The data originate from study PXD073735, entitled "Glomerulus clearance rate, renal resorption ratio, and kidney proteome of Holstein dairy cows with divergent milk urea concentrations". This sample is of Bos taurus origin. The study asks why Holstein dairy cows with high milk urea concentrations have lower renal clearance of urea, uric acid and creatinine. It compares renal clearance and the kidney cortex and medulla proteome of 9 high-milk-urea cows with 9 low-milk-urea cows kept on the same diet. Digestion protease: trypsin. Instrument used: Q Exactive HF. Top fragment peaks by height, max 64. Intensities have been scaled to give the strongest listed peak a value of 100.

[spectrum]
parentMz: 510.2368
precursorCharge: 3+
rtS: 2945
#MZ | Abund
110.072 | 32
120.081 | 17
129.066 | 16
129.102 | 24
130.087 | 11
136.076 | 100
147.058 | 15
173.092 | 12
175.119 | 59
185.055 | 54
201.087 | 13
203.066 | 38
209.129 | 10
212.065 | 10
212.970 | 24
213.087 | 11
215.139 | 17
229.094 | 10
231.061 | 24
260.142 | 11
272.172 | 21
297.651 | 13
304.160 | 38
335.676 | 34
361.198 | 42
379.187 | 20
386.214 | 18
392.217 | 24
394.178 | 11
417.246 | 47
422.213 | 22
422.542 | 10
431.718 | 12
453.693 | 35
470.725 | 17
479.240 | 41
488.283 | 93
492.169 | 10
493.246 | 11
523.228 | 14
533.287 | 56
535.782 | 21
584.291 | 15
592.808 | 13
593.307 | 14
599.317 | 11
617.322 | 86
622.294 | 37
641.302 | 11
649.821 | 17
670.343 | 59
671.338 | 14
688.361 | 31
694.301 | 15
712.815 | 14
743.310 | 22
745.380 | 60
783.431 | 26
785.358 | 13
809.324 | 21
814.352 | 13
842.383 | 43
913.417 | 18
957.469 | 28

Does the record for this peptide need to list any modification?
Yes. To report: propionamide on C6.

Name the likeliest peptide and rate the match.
DDNNLC[+71.0371]LHFNPR - secure

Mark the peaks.
imm H 110.072
imm F 120.081
y1+ 175.119
a2+ 203.066
b2+ 231.061
y2+ 272.172
y5++ 335.676
y3+ 386.214
y6++ 392.217
y7-NH3++ 470.725
y7++ 479.240
y4+ 533.287
y8++ 535.782
y9-NH3++ 584.291
y9++ 592.808
y9++ isotope 593.307
y10++ 649.821
y5+ 670.343
y6+ 783.431
y7+ 957.469
Likely interfering peptide: VGGHAAEYGAEALER (3+, m/z 510.58): y2+ 304.160, y3+ 417.246, b5+ 422.213, y4+ 488.283, y5+ 617.322, b7+ 622.294, y6+ 688.361, y7+ 745.380, b8+ 785.358, b9+ 842.383, b10+ 913.417